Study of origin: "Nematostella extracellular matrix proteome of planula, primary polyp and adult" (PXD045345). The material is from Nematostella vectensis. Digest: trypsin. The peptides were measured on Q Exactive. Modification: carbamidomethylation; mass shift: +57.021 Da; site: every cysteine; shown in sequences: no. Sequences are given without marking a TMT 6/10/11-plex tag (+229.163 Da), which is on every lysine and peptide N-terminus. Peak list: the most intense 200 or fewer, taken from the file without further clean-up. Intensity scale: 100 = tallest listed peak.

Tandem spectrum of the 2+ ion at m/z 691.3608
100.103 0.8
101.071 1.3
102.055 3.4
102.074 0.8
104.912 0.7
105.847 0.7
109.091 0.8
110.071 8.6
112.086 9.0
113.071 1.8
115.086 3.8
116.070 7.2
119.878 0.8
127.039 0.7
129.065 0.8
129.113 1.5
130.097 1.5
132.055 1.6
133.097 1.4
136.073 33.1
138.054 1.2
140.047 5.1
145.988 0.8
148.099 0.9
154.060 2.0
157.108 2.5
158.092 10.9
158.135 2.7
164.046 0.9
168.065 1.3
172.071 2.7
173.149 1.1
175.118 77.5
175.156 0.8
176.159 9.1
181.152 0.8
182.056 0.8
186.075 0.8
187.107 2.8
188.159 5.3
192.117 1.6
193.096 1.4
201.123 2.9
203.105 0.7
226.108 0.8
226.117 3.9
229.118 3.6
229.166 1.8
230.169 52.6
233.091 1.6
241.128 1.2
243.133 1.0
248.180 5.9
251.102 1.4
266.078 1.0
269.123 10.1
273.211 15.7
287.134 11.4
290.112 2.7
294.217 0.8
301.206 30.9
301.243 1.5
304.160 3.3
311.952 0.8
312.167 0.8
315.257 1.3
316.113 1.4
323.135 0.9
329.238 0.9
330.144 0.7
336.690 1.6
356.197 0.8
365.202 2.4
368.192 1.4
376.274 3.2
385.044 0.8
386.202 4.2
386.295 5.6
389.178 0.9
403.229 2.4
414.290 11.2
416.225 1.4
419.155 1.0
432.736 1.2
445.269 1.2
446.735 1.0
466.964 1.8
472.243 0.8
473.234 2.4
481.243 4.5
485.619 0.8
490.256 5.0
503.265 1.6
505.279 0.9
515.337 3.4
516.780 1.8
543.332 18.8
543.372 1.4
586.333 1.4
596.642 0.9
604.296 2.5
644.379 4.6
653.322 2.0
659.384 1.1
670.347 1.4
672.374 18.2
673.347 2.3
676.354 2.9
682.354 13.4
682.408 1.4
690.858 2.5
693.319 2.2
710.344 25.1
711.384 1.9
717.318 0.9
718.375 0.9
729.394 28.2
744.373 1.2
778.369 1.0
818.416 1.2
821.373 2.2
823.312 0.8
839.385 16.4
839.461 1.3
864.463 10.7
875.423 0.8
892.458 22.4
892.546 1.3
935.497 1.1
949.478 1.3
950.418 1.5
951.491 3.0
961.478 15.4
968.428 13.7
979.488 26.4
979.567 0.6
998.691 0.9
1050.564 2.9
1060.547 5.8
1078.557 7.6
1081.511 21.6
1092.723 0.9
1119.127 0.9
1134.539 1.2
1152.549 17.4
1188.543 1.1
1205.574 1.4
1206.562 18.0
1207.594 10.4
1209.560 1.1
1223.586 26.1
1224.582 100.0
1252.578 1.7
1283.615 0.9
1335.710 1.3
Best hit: ALEEGYSVER - near certain
Chemical formula: C57[13C]4H97N14[15N]O21
Precursor mass error: -1.3 ppm
Bonds covered: 9 of 9
Labelled peaks: 175.118: y1+ +R; 304.160: y2+ +E; 403.229: y3+ +V; 490.256: y4+ +S; 653.322: y5+ +Y; 710.344: y6+ +G; 839.385: y7+ +E; 968.428: y8+ +E; 1081.511: y9+ +L; 301.206: b1+ +A; 414.290: b2+ +L; 543.332: b3+ +E; 672.374: b4+ +E; 729.394: b5+ +G; 892.458: b6+ +Y; 979.488: b7+ +S; 1078.557: b8+ +V; 1207.594: b9+ +E; 157.108: y1-H2O+; 158.092: y1-NH3+; 287.134: y2-NH3+; 386.202: y3-NH3+; 473.234: y4-NH3+; 693.319: y6-NH3+; 821.373: y7-H2O+; 950.418: y8-H2O+; 711.384: b5-H2O+; 961.478: b7-H2O+; 1060.547: b8-H2O+; 273.211: a1+; 386.295: a2+; 515.337: a3+; 644.379: a4+; 864.463: a6+; 951.491: a7+; 1050.564: a8+; 682.354: parent-H2O++; 187.107: int. SV; 201.123: int. VE-CO; 229.118: int. VE; 233.091: int. YS-H2O; 243.133: int. LE; 251.102: int. YS; 316.113: int. EEG; 102.055: imm E; 112.086: imm R-NH3; 129.113: imm R; 136.073: imm Y; 230.169: cleaved tag